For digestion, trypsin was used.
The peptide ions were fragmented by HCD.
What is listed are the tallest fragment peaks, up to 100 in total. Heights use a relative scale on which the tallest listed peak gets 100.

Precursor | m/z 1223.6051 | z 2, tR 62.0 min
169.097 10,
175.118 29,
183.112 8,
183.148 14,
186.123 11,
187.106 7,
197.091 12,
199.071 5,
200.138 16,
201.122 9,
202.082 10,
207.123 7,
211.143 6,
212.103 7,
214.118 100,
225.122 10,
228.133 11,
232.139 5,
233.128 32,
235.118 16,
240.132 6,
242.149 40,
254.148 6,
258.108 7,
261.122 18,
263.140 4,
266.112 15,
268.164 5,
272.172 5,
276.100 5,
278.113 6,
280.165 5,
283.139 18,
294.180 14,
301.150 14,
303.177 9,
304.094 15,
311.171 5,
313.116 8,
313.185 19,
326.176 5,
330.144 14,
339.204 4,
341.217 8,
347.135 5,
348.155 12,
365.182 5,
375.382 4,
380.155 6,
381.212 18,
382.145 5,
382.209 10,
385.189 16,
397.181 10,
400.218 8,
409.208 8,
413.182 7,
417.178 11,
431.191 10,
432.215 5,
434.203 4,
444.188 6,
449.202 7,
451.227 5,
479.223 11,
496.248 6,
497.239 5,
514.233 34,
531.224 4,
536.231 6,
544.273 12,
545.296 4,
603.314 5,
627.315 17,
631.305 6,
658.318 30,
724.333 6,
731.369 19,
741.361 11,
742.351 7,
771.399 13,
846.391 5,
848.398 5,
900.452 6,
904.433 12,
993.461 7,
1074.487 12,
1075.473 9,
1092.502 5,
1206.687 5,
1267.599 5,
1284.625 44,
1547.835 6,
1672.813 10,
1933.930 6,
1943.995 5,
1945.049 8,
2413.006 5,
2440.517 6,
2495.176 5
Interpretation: VNVSNPYSTSIPIC(pam)EINYSFK
P(correct): 0.90
Also possible: none
Formula: C110H168N26O35S
Calculated mass: 2445.1886 Da
Mass error: +2.9 ppm
Matched intensity: 45%
Bonds covered: 12 of 20
Observed mass: 2445.196 Da
Order not shown by the fragments: V1-N2, N5-Y7, S8-I11, P12-I13, F20-K21
Annotated peaks:
mz,ion
214.118,b2
1284.625,y10
514.233,int(PIC(pam)E)
658.318,y5
313.185,b3
381.212,y3
283.139,int(NVS-H2O)
627.315,int(PIC(pam)EI)
385.189,int(PIC(pam))
294.180,y2
330.144,int(PYS-H2O)
301.150,int(NVS)
771.399,y6
348.155,int(PYS)
544.273,y4
197.091,b2-NH3
1074.487,y8
741.361,int(PIC(pam)EIN)
186.123,a2
417.178,int(IC(pam)E)
382.209,b4-H2O
1672.813,y14
400.218,b4
449.202,int(PYST)
900.452,y7
496.248,b5-H2O
536.231,int(PYSTS)
497.239,b5-NH3
1267.599,y10-NH3
531.224,int(C(pam)EIN)